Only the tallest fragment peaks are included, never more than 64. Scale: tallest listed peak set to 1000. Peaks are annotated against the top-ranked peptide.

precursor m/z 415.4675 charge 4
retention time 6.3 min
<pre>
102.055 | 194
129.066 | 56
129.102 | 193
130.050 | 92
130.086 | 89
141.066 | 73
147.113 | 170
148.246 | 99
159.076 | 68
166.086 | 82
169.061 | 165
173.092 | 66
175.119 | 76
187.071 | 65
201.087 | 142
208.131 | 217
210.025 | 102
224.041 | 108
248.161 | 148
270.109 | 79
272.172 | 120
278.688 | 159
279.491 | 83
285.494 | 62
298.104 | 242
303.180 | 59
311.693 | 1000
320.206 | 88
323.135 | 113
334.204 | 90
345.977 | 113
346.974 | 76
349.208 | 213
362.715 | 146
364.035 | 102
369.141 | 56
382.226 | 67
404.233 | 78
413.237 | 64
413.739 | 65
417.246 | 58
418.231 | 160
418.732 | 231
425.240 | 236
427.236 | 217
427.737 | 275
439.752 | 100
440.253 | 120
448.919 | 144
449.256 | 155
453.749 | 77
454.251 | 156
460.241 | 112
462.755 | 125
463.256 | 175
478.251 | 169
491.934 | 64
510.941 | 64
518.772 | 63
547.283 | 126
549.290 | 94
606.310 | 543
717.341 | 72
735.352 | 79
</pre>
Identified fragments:
- y1, 147.113
- y2, 248.161
- y3, 349.208
- y4, 478.251
- y5, 549.290
- y6, 606.310
- y7, 735.352
- b5²⁺, 334.204
- b6²⁺, 362.715
- b7²⁺, 427.236
- b8²⁺, 462.755
- y1-H2O, 129.102
- y1-NH3, 130.086
- y4-H2O, 460.241
- y7-H2O, 717.341
- b7-H2O²⁺, 418.231
- b8-H2O²⁺, 453.749
- Imm-E, 102.055
Putative peptide: KRPREGEAEGAETTK
Est. probability: 0.99
Formula: C67H115N23O26 | Calculated mass: 1657.8384 Da | Intensity explained: 33% | Backbone bonds with an ion: 10 of 14 | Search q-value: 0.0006 | Protein: Serine/threonine-protein kinase Chk2 (CHEK2, O96017) | Protein positions: 520-534 | Taxon: Homo sapiens | Stretches of unproven order: K1-E5

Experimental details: Digestion protease: trypsin. Data acquired on Orbitrap Eclipse.